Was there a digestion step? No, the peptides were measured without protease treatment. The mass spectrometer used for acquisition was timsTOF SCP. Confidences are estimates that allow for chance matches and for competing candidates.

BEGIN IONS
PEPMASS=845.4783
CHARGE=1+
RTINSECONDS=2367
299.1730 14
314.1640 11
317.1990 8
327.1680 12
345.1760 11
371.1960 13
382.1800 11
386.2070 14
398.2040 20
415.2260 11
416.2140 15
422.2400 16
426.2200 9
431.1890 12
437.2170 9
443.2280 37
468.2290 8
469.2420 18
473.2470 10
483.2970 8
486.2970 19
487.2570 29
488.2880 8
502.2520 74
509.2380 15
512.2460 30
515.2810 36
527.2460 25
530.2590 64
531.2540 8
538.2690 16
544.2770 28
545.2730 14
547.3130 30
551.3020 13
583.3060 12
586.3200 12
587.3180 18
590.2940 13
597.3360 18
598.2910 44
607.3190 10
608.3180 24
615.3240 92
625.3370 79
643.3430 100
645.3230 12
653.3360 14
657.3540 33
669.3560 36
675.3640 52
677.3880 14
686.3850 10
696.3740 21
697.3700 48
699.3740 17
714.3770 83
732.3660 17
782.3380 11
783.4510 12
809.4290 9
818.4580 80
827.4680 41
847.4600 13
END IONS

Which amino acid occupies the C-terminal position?
L/I, that is, leucine or isoleucine.

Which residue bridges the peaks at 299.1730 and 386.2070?
The gap amounts to 87.0340; the matching residue is serine (S) at residue mass 87.0320.

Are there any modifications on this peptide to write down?
No, none to report.

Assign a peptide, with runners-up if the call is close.
AVQSGSLAL
Confidence: 99%

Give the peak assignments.
547.3130 y6, 675.3640 y7 +Q, 299.1730 b3 +AVQ, 386.2070 b4 +S, 443.2280 b5 +G, 530.2590 b6 +S, 643.3430 b7 +L, 714.3770 b8 +A, 657.3540 y7-H2O, 512.2460 b6-H2O, 625.3370 b7-H2O, 696.3740 b8-H2O, 415.2260 a5, 686.3850 a8, 827.4680 precursor-H2O, 345.1760 internal SGSL, 531.2540 b6 isotope